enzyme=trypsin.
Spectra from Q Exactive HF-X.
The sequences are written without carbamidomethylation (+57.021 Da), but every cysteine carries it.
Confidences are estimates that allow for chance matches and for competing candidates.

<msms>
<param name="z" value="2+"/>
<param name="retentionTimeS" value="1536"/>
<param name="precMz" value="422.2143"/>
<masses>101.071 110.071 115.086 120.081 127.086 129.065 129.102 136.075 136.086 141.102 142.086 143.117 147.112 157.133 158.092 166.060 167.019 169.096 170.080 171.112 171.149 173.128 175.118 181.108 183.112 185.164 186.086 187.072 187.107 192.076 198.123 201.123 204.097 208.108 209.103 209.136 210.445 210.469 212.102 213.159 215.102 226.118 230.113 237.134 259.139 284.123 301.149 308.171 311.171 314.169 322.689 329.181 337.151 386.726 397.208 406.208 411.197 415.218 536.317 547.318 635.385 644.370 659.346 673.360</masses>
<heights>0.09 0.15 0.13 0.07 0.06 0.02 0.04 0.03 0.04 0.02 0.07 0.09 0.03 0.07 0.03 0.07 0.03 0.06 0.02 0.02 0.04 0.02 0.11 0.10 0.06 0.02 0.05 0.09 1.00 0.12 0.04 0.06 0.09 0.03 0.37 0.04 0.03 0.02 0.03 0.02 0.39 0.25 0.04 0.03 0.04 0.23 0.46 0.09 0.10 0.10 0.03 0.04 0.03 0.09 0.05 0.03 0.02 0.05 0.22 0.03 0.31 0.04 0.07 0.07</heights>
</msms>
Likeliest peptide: DVVTQPQG (strong)
Intensity explained: 44%
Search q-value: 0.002
Residues whose order the peaks leave open: D1-V2, Q7-G8
Peak assignments: Imm-Q 101.071; y2-18 186.086; y2-17 187.072; a2 187.107; y2 204.097; b2 215.102; y3-17 284.123; y3 301.149; int(VTQ-18) 311.171; b3 314.169; int(VTQ) 329.181; b4-18 397.208; y4-18 411.197; b4 415.218